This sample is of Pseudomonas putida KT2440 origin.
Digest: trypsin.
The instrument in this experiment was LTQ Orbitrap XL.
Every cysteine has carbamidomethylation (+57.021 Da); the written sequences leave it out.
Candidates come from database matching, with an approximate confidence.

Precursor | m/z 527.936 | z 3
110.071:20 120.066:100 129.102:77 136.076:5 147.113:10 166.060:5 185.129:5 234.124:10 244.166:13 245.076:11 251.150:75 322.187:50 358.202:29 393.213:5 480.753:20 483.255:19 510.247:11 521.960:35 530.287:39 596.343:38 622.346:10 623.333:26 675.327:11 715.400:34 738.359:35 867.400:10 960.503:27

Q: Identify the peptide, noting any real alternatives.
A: LHAMGLDEPAKADIT 0.99

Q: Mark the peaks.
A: imm H at 110.071, y1 at 120.066, DE internal at 245.076, b2 at 251.150, b3 at 322.187, y7²⁺ at 358.202, PAKAD internal at 483.255, b5 at 510.247, y5-NH3 at 530.287, PAKADI internal at 596.343, b6 at 623.333, b13²⁺ at 675.327, y7 at 715.400, b7 at 738.359, b8 at 867.400